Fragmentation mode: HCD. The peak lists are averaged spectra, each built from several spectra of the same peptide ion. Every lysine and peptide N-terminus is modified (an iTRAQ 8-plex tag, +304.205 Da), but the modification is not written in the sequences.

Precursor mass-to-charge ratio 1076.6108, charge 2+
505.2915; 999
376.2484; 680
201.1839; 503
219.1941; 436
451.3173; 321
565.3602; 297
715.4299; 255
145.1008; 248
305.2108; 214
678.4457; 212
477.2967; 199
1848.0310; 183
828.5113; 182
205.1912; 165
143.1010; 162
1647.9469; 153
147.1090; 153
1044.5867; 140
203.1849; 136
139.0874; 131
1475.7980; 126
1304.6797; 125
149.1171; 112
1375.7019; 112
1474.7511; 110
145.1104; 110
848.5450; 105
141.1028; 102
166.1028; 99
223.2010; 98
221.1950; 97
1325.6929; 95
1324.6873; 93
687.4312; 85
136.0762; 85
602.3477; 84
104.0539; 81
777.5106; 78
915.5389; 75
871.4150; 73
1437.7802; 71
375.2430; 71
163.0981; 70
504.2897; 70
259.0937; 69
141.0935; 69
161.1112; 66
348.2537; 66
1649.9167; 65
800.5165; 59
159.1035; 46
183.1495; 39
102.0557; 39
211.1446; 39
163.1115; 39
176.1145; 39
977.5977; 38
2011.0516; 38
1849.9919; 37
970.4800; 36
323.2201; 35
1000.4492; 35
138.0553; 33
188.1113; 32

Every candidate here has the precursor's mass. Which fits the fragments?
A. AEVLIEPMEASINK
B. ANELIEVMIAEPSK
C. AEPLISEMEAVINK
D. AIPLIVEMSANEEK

Select C (AEPLISEMEAVINK). Matched b and y ion counts: 7 for A, 2 for B, 19 for C and 2 for D.

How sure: 99%
Assignments:
- b(2), 505.2915
- b(1), 376.2484
- y(1), 451.3173
- y(2), 565.3602
- b(4), 715.4299
- whole tag, 305.2108
- y(3), 678.4457
- a(2), 477.2967
- b(5), 828.5113
- y(12), 1647.9469
- b(7), 1044.5867
- b(9), 1304.6797
- b(10), 1375.7019
- b(11), 1474.7511
- y(5), 848.5450
- y(9) isotope, 1325.6929
- y(9), 1324.6873
- a(4), 687.4312
- b(3), 602.3477
- imm(M), 104.0539
- y(4), 777.5106
- b(6), 915.5389
- y(10), 1437.7802
- a(1), 348.2537
- a(5), 800.5165
- internal PL-28, 183.1495
- imm(E), 102.0557
- internal PL, 211.1446
- y(6), 977.5977